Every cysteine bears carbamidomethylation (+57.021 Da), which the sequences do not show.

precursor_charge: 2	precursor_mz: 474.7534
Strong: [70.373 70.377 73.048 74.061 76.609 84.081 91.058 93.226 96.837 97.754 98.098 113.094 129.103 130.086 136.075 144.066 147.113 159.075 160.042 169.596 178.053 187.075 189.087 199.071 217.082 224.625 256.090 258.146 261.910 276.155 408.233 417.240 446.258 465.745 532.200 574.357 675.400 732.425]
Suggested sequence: DTGTKGIEK
Reliability: very high, 99%
Mods: none | Chemical formula: C39H69N11O16 | Error: -0.1 ppm | Protein match: Peptidase family M28 (SAMN05444388_103440, A0A1M5LFZ9) | Position in protein: 61-69 | Neutral mass: 947.492 Da
Peak labels:
147.113,y1
276.155,y2
446.258,y4
574.357,y5
675.400,y6
732.425,y7
417.240,y8++
217.082,b2
129.103,y1-H2O
130.086,y1-NH3
258.146,y2-H2O
408.233,y8-H2O++
199.071,b2-H2O
256.090,b3-H2O
189.087,a2
465.745,precursor-H2O++
159.075,TG internal
74.061,immonium T
84.081,immonium K-NH3

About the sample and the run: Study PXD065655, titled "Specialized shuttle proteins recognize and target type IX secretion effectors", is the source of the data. The sample originates from Flavobacterium johnsoniae. The sample: strain: CJ1827 (streptomycin-resistant derivative of ATCC 17061); material: cell lysate; medium: Casitone Yeast Extract (CYE); extract: anti-GFP co-immunoprecipitation after DSSO cross-linking. Proteins were subjected to digestion with trypsin. These spectra were measured on Q Exactive Plus. Peaks come from MaxQuant's processed lists, in which most multiply charged fragments are given as 1+.